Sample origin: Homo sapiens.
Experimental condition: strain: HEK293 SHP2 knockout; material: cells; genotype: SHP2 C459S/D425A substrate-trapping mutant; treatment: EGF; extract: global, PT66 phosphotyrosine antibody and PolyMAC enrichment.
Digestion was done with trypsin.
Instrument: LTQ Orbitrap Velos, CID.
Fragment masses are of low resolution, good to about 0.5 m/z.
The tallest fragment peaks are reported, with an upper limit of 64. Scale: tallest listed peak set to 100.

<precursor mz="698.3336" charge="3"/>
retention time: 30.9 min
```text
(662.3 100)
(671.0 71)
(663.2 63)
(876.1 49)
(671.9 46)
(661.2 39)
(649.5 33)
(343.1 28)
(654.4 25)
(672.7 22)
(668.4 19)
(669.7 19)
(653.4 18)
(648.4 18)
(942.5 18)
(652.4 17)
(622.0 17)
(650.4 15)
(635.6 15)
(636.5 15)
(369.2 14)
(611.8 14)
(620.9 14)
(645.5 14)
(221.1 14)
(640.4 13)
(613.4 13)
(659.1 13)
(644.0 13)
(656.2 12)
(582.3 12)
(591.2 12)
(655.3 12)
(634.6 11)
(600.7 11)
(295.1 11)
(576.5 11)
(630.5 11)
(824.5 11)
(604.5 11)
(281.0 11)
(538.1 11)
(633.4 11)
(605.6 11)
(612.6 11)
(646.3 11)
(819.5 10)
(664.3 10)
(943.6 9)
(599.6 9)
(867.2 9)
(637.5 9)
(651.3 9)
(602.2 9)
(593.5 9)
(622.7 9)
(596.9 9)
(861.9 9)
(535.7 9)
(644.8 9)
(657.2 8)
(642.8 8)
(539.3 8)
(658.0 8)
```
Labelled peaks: 343.1 is y_3, 576.5 is b_13 2+, 633.4 is b_15 2+, 635.6 is y_11 2+, 671.0 is y_12 2+, 819.5 is b_17 2+, 824.5 is b_10, 876.1 is b_18 2+, 942.5 is y_8, 943.6 is y_8 M+1
Peptide: KGPEAAGAAAAQQGGY[Phospho]EIPAR (high)
PTMs: phosphorylation on Y16 | Molecular formula: C86H138N27O32P | Precursor mass error: +2.4 ppm | Bond coverage: 6 of 20 | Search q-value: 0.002 | Observed mass: 2091.979 Da | Order not fixed by the main ion series: K1-A9, A11-Q13, Y16-E17, P19-R21